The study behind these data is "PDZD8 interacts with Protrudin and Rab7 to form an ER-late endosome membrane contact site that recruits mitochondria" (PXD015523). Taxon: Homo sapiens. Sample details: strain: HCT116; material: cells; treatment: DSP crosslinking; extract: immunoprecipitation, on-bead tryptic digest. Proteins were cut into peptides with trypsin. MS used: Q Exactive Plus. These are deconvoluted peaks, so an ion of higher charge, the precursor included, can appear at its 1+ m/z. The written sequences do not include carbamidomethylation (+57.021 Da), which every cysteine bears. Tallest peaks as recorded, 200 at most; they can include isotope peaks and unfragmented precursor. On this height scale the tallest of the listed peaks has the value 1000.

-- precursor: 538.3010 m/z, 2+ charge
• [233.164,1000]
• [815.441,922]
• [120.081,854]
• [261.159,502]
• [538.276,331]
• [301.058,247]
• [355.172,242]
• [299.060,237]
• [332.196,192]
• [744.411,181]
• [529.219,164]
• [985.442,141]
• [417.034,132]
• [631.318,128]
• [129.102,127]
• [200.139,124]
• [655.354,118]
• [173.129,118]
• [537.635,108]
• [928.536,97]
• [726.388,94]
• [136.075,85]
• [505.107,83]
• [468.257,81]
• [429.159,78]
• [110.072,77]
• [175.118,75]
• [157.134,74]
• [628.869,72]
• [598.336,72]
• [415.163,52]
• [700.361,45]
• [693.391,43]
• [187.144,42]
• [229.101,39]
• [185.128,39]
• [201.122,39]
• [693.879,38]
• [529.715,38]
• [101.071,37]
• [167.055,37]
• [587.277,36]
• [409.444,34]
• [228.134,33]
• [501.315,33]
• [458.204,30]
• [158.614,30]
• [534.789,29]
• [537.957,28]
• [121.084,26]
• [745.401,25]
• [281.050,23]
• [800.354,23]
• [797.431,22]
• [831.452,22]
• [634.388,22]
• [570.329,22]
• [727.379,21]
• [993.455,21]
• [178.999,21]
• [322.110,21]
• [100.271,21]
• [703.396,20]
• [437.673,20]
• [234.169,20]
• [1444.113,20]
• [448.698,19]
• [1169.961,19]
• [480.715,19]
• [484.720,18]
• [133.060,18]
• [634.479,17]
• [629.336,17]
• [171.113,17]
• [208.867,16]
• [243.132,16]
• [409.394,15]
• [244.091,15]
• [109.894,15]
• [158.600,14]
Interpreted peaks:
Imm-H: 110.07
Imm-F: 120.08
Imm-F isotope: 121.08
Imm-Y: 136.08
internal-LA-CO: 157.13
internal-LA: 185.13
a2: 233.16
a2 isotope: 234.17
b2: 261.16
b3: 332.20
y4: 355.17
y5: 468.26
y6: 631.32
y8: 815.44
Hits:
- FLALYLHGAA	0.99
Monoisotopic mass: 1074.5862 Da
Share of listed intensity explained: 53%
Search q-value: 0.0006
From protein: Large ribosomal subunit protein mL37 (MRPL37, Q9BZE1)
Position in protein: 414-423
Protein's organism: Homo sapiens
Residues the ladder does not order: F1-L2, H7-A10